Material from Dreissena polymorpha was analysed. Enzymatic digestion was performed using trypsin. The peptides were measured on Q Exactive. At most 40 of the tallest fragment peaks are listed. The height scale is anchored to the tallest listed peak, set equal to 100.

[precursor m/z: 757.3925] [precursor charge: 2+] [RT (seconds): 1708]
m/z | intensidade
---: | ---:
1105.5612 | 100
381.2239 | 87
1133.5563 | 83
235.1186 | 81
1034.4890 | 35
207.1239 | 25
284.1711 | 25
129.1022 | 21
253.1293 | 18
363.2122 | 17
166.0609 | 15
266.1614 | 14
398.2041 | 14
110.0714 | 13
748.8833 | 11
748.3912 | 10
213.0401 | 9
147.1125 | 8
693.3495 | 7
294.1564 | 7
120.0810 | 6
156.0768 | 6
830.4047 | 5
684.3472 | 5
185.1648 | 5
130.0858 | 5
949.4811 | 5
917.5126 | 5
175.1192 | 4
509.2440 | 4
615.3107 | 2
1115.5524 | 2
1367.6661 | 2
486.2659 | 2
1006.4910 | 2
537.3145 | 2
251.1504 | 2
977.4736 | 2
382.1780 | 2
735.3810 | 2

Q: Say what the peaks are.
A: 1105.5612 a10, 381.2239 y3, 1133.5563 b10, 235.1186 int. PH, 1034.4890 b9, 207.1239 int. PH-28, 284.1711 y2, 129.1022 y1-18, 363.2122 y3-18, 266.1614 y2-18, 110.0714 Imm-H, 748.8833 precursor-17^2, 748.3912 precursor-18^2, 147.1125 y1, 120.0810 Imm-F, 830.4047 b7, 130.0858 y1-17, 615.3107 b5, 1115.5524 b10-18, 1367.6661 b12, 486.2659 b4, 1006.4910 a9, 537.3145 y5, 977.4736 b8

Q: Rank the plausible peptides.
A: LTRDETNFGVPHK
ID confidence: 99%

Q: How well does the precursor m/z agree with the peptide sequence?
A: That is an error of +1.3 ppm, since the calculated m/z is 757.3915.

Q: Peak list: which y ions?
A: y1, y2, y3 and y5.